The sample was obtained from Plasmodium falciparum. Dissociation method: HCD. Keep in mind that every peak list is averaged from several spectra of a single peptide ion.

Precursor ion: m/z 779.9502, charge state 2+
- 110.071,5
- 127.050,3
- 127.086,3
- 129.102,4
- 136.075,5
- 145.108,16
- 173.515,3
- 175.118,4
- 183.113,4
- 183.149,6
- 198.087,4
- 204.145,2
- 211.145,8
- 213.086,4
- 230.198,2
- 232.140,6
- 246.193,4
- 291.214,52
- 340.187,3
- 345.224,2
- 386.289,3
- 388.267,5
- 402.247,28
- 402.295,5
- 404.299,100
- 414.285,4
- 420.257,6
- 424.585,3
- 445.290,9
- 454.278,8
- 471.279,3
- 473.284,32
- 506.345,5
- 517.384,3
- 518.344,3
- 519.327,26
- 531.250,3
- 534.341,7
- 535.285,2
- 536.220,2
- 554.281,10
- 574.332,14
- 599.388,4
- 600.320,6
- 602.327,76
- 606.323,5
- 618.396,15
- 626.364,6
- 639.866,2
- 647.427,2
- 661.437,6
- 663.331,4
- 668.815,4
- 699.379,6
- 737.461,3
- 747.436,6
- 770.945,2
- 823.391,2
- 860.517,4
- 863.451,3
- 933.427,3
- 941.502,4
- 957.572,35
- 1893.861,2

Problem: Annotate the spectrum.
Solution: [(291.214, "y1 +K[+144.1021]"), (404.299, "y2 +L"), (519.327, "y3 +D"), (618.396, "y4 +V"), (747.436, "y5 +E"), (860.517, "y6 +L"), (957.572, "y7 +P"), (232.140, "b1 +[+144.1021]-S"), (345.224, "b2 +L"), (402.247, "b3 +G"), (473.284, "b4 +A"), (602.327, "b5 +E"), (699.379, "b6 +P"), (941.502, "b8 +LE"), (386.289, "y2-H2O"), (204.145, "a1"), (445.290, "a4"), (574.332, "a5"), (770.945, "p-H2O 2+"), (183.149, "internal-PL-CO"), (211.145, "internal-PL"), (340.187, "internal-EPL"), (554.281, "internal-PLEVD"), (145.108, "intact tag")]

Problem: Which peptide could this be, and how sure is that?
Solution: [+144.1021]-SLGAEPLEVDLK[+144.1021]
Probability correct: 0.99

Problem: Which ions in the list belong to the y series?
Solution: y1, y2, y3, y4, y5, y6 and y7.

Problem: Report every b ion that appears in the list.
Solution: b1, b2, b3, b4, b5, b6 and b8.

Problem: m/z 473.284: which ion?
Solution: The peak at m/z 473.284 comes from b4, that is, the first 4 residues (SLGA), charge 1+.